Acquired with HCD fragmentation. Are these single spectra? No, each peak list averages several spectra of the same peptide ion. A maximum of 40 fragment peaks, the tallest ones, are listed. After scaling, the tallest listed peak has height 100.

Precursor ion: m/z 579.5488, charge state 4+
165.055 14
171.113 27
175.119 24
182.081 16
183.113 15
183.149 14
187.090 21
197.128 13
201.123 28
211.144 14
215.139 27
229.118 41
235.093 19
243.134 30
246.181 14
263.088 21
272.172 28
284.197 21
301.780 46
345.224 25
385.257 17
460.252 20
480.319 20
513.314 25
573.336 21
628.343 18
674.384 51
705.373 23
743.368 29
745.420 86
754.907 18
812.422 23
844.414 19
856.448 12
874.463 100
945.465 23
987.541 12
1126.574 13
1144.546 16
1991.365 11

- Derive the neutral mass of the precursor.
  Result 2314.166 Da; calc: (m/z − 1.00728) × 4.

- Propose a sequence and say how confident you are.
  MMLEDARPSLLITTDDQLPR
How sure: 0.99

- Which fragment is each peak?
  y1	175.119
a2	235.093
b2	263.088
y2	272.172
y3	385.257
y4	513.314
y5	628.343
y6	743.368
y7	844.414
y8	945.465
b10	1144.546

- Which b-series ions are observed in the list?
  b2 and b10.

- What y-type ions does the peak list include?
  y1, y2, y3, y4, y5, y6, y7 and y8.

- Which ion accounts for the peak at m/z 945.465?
  The peak at m/z 945.465 belongs to y8, i.e. the last 8 residues (TTDDQLPR), charge 1+.

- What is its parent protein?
  Enterobactin synthase component F (entF, P11454), residues 546 to 565.